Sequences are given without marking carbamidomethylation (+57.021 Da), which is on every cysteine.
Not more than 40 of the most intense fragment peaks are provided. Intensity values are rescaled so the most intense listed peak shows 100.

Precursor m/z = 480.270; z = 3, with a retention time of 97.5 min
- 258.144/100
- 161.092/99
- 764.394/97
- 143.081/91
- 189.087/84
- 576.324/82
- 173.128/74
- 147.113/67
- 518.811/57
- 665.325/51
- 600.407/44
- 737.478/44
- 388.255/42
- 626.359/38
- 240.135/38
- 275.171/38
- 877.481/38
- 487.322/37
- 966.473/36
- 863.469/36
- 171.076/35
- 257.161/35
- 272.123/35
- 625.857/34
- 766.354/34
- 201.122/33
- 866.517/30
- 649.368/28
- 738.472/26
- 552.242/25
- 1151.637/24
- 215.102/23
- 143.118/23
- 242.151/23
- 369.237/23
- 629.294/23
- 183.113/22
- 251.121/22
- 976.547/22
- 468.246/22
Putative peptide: STVDGLEHLVIQK
Conf.: confident
Chemical formula: C63H107N17O21; Explained intensity: 62%; Protein match: 3,4-dihydroxy-2-butanone 4-phosphate synthase (ribB, A0A150WNG4); Residues: 231-243; Stretches of unproven order: S1-T2, G5-L6
Fragment annotation:
- 147.113: y(1)
- 275.171: y(2)
- 388.255: y(3)
- 487.322: y(4)
- 600.407: y(5)
- 369.237: y(6) 2+
- 866.517: y(7)
- 518.811: y(9) 2+
- 1151.637: y(10)
- 576.324: y(10) 2+
- 625.857: y(11) 2+
- 189.087: b(2)
- 257.161: y(2)-H2O
- 258.144: y(2)-NH3
- 171.076: b(2)-H2O
- 161.092: a(2)
- 173.128: internal TV-CO
- 183.113: internal TV-H2O
- 201.122: internal TV
- 215.102: internal VD
- 242.151: internal IQ
- 272.123: internal VDG
- 626.359: y(11) 2+ isotope

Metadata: Conditions of this sample: organism: Bdellovibrio bacteriovorus; material: cells; extract: whole cell extract; method: Q Exactive, HCD, 120 min gradient. The proteins had been digested by trypsin. The spectra were recorded with HCD fragmentation.